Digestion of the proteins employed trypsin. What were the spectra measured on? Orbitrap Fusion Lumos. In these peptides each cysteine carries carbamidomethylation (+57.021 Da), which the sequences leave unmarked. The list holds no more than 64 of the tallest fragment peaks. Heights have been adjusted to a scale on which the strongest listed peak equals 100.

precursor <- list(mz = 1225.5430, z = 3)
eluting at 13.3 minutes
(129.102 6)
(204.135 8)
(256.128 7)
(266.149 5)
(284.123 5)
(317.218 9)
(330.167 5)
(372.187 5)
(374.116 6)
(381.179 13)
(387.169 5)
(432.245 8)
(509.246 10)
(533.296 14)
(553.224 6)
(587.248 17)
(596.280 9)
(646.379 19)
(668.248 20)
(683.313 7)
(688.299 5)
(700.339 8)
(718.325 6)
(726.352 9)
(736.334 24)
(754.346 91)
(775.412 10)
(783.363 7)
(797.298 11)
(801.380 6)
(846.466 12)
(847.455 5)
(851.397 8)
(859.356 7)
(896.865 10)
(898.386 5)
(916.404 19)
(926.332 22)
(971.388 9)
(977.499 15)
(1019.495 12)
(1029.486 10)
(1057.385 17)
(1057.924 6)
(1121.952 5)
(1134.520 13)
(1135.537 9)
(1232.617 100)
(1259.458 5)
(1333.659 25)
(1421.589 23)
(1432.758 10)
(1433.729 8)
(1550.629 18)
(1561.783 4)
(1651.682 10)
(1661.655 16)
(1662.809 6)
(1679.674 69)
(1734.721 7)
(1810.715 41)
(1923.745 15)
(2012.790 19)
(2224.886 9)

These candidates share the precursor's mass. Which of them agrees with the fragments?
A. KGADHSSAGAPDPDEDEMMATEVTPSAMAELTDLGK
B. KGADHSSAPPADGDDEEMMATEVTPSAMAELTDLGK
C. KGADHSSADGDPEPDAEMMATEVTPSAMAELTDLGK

Answer: B
Looking at matched b and y ions, we get 24 for A, 28 for B and 24 for C.

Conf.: 99%
What each peak is:
- 1232.62: y12
- 754.35: b8
- 1679.67: b17
- 1810.72: b18
- 1333.66: y13
- 736.33: b8-H2O
- 1421.59: b15
- 646.38: y6
- 2012.79: b20
- 1550.63: b16
- 587.25: internal-PSAMAE
- 1661.66: b17-H2O
- 1923.75: b19-H2O
- 977.50: y9
- 533.30: y5
- 1134.52: b12
- 381.18: internal-PPAD
- 1019.50: b11
- 846.47: y8
- 775.41: y7
- 1432.76: y14
- 509.25: b5
- 896.87: b18-H2O++
- 1651.68: a17
- 726.35: a8
- 596.28: b6
- 971.39: b19++
- 2224.89: b22-H2O
- 317.22: y3
- 204.14: y2
- 851.40: b9
- 432.25: y4
- 256.13: internal-SAP
- 683.31: b7
- 1662.81: y16
- 553.22: internal-PPADGD
- 129.10: y1-H2O
- 374.12: internal-DEE
- 284.12: internal-PAD
- 372.19: b4
- 266.15: internal-APP
- 330.17: internal-TEV
- 387.17: internal-PSAM
- 1121.95: b22++
- 1561.78: y15